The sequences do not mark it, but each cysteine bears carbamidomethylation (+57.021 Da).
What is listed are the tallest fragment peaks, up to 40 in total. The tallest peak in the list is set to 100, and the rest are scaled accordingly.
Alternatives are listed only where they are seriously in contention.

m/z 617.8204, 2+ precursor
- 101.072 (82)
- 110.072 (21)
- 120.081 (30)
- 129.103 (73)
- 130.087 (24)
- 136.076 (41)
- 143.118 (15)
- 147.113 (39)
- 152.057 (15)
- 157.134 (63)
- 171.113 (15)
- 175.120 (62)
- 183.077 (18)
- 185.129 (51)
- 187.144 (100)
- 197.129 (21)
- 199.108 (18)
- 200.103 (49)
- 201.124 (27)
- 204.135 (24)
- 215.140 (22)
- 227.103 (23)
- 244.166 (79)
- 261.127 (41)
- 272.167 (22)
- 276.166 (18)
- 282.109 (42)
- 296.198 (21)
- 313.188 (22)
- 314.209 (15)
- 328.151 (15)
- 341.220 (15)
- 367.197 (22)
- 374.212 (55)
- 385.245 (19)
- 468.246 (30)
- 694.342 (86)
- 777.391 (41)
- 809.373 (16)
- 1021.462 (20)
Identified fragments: y1 at 147.113, y2 at 204.135, y3 at 367.197, y4 at 468.246, y6 at 694.342, y7 at 809.373, b2 at 185.129, b3 at 313.188, y1-H2O at 129.103, y1-NH3 at 130.087, a2 at 157.134, int. PET at 328.151, immonium Q at 101.072, immonium Y at 136.076
Suggested sequence: LAQLDPETYGK
Assignment confidence: 0.99
Modified residues: none | Molecular formula: C55H87N13O19 | Calculated monoisotopic mass: 1233.6241 Da | Protein's organism: Neurospora crassa | Neutral mass: 1233.626 Da | Order not fixed by the main ion series: L1-A2, P6-E7

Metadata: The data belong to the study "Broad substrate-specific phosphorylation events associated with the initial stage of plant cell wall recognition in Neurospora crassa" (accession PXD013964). The sample was obtained from Neurospora crassa. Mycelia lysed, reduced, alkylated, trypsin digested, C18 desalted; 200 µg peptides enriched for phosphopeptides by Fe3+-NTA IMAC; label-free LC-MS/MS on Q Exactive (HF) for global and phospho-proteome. Proteolytic enzyme: trypsin.